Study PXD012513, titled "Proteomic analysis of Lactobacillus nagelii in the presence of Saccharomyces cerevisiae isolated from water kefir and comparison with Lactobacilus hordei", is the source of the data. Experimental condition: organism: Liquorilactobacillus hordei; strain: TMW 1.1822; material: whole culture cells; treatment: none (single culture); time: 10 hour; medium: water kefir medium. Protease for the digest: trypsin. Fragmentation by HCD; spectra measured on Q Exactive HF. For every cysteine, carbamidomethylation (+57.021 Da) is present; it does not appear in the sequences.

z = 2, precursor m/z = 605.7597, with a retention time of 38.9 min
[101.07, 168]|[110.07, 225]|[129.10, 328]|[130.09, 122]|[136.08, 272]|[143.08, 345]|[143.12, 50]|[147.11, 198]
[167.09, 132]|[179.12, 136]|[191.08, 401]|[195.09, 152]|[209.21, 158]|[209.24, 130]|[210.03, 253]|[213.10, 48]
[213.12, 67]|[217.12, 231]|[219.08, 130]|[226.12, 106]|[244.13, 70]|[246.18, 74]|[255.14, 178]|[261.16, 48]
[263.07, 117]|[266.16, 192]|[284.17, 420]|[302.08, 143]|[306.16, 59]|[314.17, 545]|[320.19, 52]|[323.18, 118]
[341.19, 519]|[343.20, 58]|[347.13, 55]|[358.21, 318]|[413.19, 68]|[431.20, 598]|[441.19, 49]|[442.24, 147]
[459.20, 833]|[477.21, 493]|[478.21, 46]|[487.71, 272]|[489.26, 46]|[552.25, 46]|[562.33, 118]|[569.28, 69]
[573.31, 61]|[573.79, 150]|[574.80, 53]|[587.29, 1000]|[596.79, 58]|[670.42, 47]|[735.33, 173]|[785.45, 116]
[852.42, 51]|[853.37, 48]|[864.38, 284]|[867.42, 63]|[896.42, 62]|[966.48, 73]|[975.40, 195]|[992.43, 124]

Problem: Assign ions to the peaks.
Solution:
* 101.07 = imm Q
* 129.10 = y1-H2O
* 130.09 = y1-NH3
* 147.11 = y1
* 191.08 = a2
* 219.08 = b2
* 246.18 = y2
* 347.13 = b3
* 487.71 = y8-H2O++
* 489.26 = y4
* 735.33 = y6
* 864.38 = y7
* 975.40 = y8-NH3
* 992.43 = y8

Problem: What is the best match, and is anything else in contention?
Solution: SMQEMDNEVK (99%)

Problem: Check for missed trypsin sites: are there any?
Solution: It has none.

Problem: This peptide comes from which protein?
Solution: Chromosome partition protein Smc (smc, A0A3Q8CDM5, Liquorilactobacillus hordei), residues 1019 to 1028.